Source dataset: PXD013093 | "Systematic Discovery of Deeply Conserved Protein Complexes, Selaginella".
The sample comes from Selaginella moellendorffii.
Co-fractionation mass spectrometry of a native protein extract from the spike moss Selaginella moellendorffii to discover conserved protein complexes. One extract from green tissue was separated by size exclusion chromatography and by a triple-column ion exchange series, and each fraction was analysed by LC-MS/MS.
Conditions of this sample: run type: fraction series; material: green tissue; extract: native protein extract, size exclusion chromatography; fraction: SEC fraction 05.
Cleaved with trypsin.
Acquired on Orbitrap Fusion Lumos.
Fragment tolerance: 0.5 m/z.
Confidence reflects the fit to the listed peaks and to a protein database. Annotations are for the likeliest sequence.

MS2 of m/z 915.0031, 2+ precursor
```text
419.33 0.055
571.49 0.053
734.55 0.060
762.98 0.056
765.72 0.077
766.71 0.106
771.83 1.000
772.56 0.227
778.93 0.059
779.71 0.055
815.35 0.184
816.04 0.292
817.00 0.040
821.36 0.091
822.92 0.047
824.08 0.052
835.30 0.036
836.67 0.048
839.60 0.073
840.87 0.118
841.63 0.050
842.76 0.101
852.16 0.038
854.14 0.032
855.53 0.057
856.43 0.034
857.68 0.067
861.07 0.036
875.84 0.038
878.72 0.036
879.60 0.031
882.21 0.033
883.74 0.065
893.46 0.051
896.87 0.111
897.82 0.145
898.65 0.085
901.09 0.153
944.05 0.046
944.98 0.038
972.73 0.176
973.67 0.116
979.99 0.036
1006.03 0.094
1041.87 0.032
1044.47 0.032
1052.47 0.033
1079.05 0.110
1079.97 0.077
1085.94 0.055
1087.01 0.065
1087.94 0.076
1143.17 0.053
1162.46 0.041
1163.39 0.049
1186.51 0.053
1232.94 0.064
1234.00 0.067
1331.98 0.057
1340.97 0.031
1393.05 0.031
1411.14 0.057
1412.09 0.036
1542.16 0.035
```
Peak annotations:
y3 419.33
y15^2+ 771.83
y16^2+ 821.36
b8-18 839.60
b8 857.68
y10 972.73
y10 M+1 973.67
y11 1085.94
y12 1232.94
y13 1331.98
b15-18 1393.05
y15 1542.16
ID: STVPIVM(+15.99)IGPGTGLAPFR
Certainty: 0.90
Modifications: oxidation on M7 | Molecular formula: C83H137N21O23S | Error: -0.0 ppm | Share of listed intensity explained: 33% | Bonds covered: 7 of 17 | Neutral mass: 1827.992 Da | Order not fixed by the main ion series: S1-T2, P4-I5, G9-A15, P16-R18